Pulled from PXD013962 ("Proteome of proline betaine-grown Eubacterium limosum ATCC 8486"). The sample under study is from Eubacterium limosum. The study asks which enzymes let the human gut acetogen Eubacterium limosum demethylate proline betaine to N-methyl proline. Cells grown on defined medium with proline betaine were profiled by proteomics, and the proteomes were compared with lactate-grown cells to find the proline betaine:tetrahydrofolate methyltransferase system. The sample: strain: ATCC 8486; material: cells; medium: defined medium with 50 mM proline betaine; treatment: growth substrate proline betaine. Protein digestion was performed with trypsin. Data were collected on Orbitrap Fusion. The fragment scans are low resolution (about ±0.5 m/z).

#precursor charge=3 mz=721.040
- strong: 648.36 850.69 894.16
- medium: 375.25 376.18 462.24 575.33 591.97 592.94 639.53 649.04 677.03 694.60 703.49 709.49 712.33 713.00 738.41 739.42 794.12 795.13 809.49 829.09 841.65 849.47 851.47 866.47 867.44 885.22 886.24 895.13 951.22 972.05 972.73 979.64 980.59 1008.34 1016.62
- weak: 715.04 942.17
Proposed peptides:
  HISGAGGQLDFVLGAYLSNGGK (high)
Modified residues: none
Chemical formula: C96H149N27O30
Calculated monoisotopic mass: 2160.0964 Da
Matched intensity: 73%
Cleavages seen: 9 of 21
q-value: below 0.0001
Peak annotations: {"894.16": "b18++", "850.69": "b17++", "648.36": "b13++", "866.47": "y9+", "794.12": "b16++", "462.24": "y5+", "591.97": "b12++", "712.33": "b15++", "375.25": "y4+", "885.22": "b18-H2O++", "738.41": "y7+", "867.44": "y9+ isotope", "677.03": "b14++", "575.33": "y6+", "979.64": "y10+ or b20++", "703.49": "b15-H2O++", "841.65": "b17-H2O++", "639.53": "b13-H2O++", "849.47": "y9-NH3+", "951.22": "b19++", "1008.34": "b21++", "739.42": "y7+ isotope", "376.18": "y4+ isotope", "809.49": "y8+", "715.04": "prec-H2O+++", "942.17": "b19-H2O++"}